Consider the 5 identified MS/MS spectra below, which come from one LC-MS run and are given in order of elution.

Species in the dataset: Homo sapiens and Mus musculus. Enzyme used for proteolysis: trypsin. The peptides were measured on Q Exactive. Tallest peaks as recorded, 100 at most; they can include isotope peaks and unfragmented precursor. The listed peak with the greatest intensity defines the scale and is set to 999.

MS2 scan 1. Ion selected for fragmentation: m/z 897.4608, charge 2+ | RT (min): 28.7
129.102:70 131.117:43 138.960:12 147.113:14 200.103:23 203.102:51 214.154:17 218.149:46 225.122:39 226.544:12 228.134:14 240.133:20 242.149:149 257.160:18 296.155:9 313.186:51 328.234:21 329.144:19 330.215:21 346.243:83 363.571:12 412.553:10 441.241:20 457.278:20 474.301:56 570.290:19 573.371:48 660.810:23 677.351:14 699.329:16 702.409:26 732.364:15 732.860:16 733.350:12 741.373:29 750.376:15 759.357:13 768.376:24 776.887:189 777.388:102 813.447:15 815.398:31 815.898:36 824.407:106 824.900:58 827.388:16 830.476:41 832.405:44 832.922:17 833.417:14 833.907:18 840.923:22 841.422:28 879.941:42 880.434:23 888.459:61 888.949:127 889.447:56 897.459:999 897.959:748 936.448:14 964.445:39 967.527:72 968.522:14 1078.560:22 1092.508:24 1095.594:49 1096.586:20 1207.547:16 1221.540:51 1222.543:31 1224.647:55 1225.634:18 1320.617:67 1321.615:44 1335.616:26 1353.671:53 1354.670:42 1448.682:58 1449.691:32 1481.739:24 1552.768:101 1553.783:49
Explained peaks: y1-H2O at 129.102 | y1 at 147.113 | internal QA at 200.103 | a2 at 214.154 | y2 at 218.149 | b2-NH3 at 225.122 | internal VQ at 228.134 | b2 at 242.149 | internal QK at 257.160 | b3-NH3 at 296.155 | b3 at 313.186 | y3-H2O at 328.234 | internal AQE at 329.144 | y3 at 346.243 | b4 at 441.241 | y4-NH3 at 457.278 | y4 at 474.301 | b5 at 570.290 | y5 at 573.371 | b11^2 at 660.810 | y11^2 at 677.351 | b6 at 699.329 | y6 at 702.409 | y12-H2O^2 at 732.364 | y12-NH3^2 at 732.860 | y12^2 at 741.373 | y13-NH3^2 at 768.376 | y13^2 at 776.887 | y13^2 13C at 777.388 | y7-NH3 at 813.447 | b14-H2O^2 at 815.398 | b14-NH3^2 at 815.898 | b14^2 at 824.407 | b7 at 827.388 | y7 at 830.476 | y14-NH3^2 at 832.405 | y14^2 at 840.923 | y14^2 13C at 841.422 | precursor-H2O^2 at 888.459 | precursor-NH3^2 at 888.949 | precursor-NH3^2 13C at 889.447 | precursor^2 at 897.459 | precursor^2 13C at 897.959 | a8 at 936.448 | b8 at 964.445 | y8 at 967.527 | y8 13C at 968.522 | y9-NH3 at 1078.560 | b9 at 1092.508 | y9 at 1095.594 | b10 at 1221.540 | b10 13C at 1222.543 | y10 at 1224.647 | b11 at 1320.617 | b11 13C at 1321.615 | y11 at 1353.671 | y11 13C at 1354.670 | b12 at 1448.682 | b12 13C at 1449.691 | y12 at 1481.739 | y13 at 1552.768 | y13 13C at 1553.783
Possible identities:
1. LQAQEEQHQEVQKAK (very high)
Monoisotopic mass: 1792.9068 Da; Mass error: +0.2 ppm; Intensity explained: 90%; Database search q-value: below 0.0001; Residues whose order the peaks leave open: none

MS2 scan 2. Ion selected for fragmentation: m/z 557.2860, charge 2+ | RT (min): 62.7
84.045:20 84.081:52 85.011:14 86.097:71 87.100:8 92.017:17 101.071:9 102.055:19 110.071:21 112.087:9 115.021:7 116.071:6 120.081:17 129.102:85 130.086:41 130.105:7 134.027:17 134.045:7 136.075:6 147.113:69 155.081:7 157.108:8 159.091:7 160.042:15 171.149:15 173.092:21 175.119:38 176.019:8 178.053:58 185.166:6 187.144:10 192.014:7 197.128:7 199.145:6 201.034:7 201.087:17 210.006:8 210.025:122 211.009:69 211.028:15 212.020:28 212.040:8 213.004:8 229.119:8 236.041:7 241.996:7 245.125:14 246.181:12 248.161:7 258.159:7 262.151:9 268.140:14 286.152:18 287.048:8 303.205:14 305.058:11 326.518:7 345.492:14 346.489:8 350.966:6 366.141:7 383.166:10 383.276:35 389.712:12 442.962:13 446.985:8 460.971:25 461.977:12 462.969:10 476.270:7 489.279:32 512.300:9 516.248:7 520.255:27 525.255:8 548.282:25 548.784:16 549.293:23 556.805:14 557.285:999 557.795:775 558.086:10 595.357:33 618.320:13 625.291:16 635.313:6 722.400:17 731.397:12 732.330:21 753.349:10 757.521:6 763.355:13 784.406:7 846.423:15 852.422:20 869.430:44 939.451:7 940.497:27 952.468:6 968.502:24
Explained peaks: a1 at 84.045 | Imm-L/I at 86.097 | Imm-L/I 13C at 87.100 | Imm-Q at 101.071 | Imm-E at 102.055 | Imm-R-NH3 at 112.087 | y1-H2O at 157.108 | y1 at 175.119 | y2-NH3 at 245.125 | y2 at 262.151 | b2 at 268.140 | b3-NH3 at 366.141 | b3 at 383.166 | y5 at 489.279 | precursor-H2O^2 at 548.282 | precursor-H2O^2 13C at 548.784 | precursor^2 at 557.285 | y6 at 618.320 | b5 at 625.291 | y7 at 731.397 | b7 at 753.349 | y8 at 846.423 | b8 at 852.422 | b9 at 939.451
Possible identities:
1. [Gln->pyro-Glu]-QRDLEGAVSR (very high)
Monoisotopic mass: 1112.5574 Da; Mass error: +0.0 ppm; Intensity explained: 39%; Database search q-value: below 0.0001; Residues whose order the peaks leave open: Q1-R2, G6-A7

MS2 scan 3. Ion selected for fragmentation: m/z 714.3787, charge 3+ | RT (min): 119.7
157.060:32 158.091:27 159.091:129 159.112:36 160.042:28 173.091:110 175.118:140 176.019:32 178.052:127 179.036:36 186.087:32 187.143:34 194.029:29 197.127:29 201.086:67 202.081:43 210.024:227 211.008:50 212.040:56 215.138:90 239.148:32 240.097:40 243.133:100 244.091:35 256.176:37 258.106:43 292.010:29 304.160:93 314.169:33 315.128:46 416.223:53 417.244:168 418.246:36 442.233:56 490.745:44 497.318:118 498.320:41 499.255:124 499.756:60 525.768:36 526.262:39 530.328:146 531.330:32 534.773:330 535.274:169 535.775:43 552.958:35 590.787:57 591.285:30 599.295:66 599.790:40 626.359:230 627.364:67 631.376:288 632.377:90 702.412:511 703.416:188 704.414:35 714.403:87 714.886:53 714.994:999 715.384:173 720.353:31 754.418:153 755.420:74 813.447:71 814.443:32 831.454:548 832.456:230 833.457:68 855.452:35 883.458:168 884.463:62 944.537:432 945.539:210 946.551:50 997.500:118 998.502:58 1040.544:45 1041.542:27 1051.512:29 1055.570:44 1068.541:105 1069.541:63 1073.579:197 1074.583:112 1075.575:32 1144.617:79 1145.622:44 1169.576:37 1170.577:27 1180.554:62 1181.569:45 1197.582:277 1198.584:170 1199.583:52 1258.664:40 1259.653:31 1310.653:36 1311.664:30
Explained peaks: y1-NH3 at 158.091 | internal AT at 173.091 | y1 at 175.118 | internal NA at 186.087 | internal TL-CO at 187.143 | internal TL-H2O at 197.127 | internal AE at 201.086 | internal TL at 215.138 | b2-NH3 at 239.148 | internal EQ-H2O at 240.097 | internal LE at 243.133 | internal EN at 244.091 | b2 at 256.176 | internal EQ at 258.106 | y2 at 304.160 | internal AEL at 314.169 | internal ENA at 315.128 | y3 at 417.244 | y3 13C at 418.246 | b7^2 at 442.233 | b8-NH3^2 at 490.745 | b4 at 497.318 | b4 13C at 498.320 | b8^2 at 499.255 | b8^2 13C at 499.756 | b9-H2O^2 at 525.768 | b9-NH3^2 at 526.262 | y4 at 530.328 | y4 13C at 531.330 | b9^2 at 534.773 | b9^2 13C at 535.274 | b9^2 13C2 at 535.775 | b10-NH3^2 at 590.787 | b10-NH3^2 13C at 591.285 | b10^2 at 599.295 | b5 at 626.359 | b5 13C at 627.364 | y5 at 631.376 | y5 13C at 632.377 | y6 at 702.412 | y6 13C at 703.416 | y6 13C2 at 704.414 | b12^2 at 720.353 | b6 at 754.418 | b6 13C at 755.420 | y7-H2O at 813.447 | y7-H2O 13C at 814.443 | y7 at 831.454 | y7 13C at 832.456 | y7 13C2 at 833.457 | b7 at 883.458 | b7 13C at 884.463 | y8 at 944.537 | y8 13C at 945.539 | b8 at 997.500 | b8 13C at 998.502 | a9 at 1040.544 | a9 13C at 1041.542 | b9-NH3 at 1051.512 | y9-H2O at 1055.570 | b9 at 1068.541 | b9 13C at 1069.541 | y9 at 1073.579 | y9 13C at 1074.583 | y10 at 1144.617 | y10 13C at 1145.622 | b10-NH3 at 1180.554 | b10 at 1197.582 | b10 13C at 1198.584 | b10 13C2 at 1199.583 | y11 at 1258.664 | b11 at 1310.653 | b11 13C at 1311.664
Possible identities:
1. VRQLEQENAELEATLLER (very high)
Monoisotopic mass: 2140.1124 Da; Mass error: +0.9 ppm; Intensity explained: 75%; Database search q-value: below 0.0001; Residues whose order the peaks leave open: V1-R2, Q3-L4

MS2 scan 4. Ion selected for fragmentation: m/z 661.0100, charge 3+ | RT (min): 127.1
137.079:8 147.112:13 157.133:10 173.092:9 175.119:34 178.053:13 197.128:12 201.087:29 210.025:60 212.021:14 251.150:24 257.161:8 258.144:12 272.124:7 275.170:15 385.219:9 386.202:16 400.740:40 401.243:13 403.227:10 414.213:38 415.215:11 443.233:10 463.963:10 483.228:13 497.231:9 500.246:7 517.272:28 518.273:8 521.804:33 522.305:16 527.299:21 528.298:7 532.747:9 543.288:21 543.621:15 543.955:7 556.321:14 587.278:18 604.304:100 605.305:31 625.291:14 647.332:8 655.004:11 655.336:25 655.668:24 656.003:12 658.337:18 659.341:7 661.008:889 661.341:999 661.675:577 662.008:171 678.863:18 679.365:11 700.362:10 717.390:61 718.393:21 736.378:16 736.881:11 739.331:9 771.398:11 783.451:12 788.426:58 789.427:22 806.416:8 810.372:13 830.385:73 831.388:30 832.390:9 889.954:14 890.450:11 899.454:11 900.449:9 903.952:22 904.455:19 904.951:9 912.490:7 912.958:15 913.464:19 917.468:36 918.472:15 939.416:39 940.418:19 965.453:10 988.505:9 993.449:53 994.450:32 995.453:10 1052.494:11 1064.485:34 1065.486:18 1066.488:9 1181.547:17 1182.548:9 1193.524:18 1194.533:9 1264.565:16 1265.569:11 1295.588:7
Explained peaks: y1 at 175.119 | a2 at 197.128 | y6^2 at 400.740 | y6^2 13C at 401.243 | y3-NH3 at 443.233 | y8^2 at 521.804 | y8^2 13C at 522.305 | y13^3 at 543.288 | y13^3 13C at 543.621 | y13^3 13C2 at 543.955 | y4-NH3 at 556.321 | b5 at 625.291 | precursor-H2O^3 at 655.004 | precursor-NH3^3 at 655.336 | precursor-NH3^3 13C at 655.668 | precursor-NH3^3 13C2 at 656.003 | precursor^3 at 661.008 | precursor^3 13C at 661.341 | precursor^3 13C2 at 661.675 | precursor^3 13C3 at 662.008 | y11^2 at 678.863 | y11^2 13C at 679.365 | y12^2 at 736.378 | y12^2 13C at 736.881 | b6 at 739.331 | y6-NH3 at 783.451 | b7 at 810.372 | b15^2 at 903.952 | b15^2 13C at 904.455 | b15^2 13C2 at 904.951 | y7-NH3 at 912.490 | b8 at 939.416 | b8 13C at 940.418 | b9 at 1052.494 | b10 at 1181.547 | b10 13C at 1182.548 | b11 at 1295.588
Possible identities:
1. [Gln->pyro-Glu]-QLERDNAELENLIRER (very high)
Monoisotopic mass: 1980.0025 Da; Mass error: +2.9 ppm; Intensity explained: 72%; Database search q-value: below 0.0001; Residues whose order the peaks leave open: Q1-E3, L12-E15
Likely also present: LHYIMGDYAEALSNQQK (3+), giving y1 at 147.112 | b2 at 251.150 | y2 at 275.170 | y3 at 403.227 | b3 at 414.213 | y4 at 517.272 | b4 at 527.299 | y5 at 604.304 | b5 at 658.337 | y6 at 717.390 | y7 at 788.426 | b7 at 830.385 | y8 at 917.468 | y9 at 988.505 | b8 at 993.449 | b9 at 1064.485 | b10 at 1193.524 | b11 at 1264.565

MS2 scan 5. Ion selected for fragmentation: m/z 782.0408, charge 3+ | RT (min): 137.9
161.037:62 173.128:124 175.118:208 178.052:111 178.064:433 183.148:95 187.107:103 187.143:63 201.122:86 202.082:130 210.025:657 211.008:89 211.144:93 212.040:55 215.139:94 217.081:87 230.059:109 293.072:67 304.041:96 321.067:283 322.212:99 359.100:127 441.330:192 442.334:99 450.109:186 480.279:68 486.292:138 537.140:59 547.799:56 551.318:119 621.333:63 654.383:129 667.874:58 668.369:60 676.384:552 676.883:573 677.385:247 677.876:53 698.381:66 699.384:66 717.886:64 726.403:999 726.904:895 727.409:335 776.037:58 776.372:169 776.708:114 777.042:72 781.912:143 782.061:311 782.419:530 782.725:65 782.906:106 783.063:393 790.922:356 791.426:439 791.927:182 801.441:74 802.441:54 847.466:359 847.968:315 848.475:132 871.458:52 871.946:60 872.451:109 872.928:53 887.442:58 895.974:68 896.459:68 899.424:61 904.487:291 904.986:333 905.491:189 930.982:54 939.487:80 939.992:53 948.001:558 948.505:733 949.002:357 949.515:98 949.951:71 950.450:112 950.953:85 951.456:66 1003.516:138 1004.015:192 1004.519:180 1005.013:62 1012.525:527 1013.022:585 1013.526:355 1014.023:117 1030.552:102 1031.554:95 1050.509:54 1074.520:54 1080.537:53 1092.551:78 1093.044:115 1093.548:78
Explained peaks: y1 at 175.118 | a2 at 293.072 | b2 at 321.067 | b3 at 450.109 | b4 at 537.140 | y9^2 at 547.799 | y10^2 at 621.333 | y11^2 at 677.876 | y12-NH3^2 at 717.886 | y12^2 at 726.403 | y12^2 13C at 726.904 | y12^2 13C2 at 727.409 | precursor-H2O^3 at 776.037 | y13^2 at 790.922 | y13^2 13C at 791.426 | y13^2 13C2 at 791.927 | y14^2 at 847.466 | y14^2 13C at 847.968 | y14^2 13C2 at 848.475 | y15-NH3^2 at 895.974 | y15^2 at 904.487 | y15^2 13C at 904.986 | y15^2 13C2 at 905.491 | y16-NH3^2 at 939.487 | y16-NH3^2 13C at 939.992 | y16^2 at 948.001 | y16^2 13C at 948.505 | y16^2 13C2 at 949.002 | y17-H2O^2 at 1003.516 | y17-NH3^2 at 1004.015 | y17-NH3^2 13C at 1004.519 | y17-NH3^2 13C2 at 1005.013 | y17^2 at 1012.525 | y17^2 13C at 1013.022 | y17^2 13C2 at 1013.526 | y17^2 13C3 at 1014.023
Possible identities:
1. C[Carbamidomethyl]C[Carbamidomethyl]ESNLEPLFSGYIETLRR (very high)
Monoisotopic mass: 2343.0988 Da; Mass error: +0.8 ppm; Intensity explained: 53%; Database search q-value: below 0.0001; Residues whose order the peaks leave open: S11-R18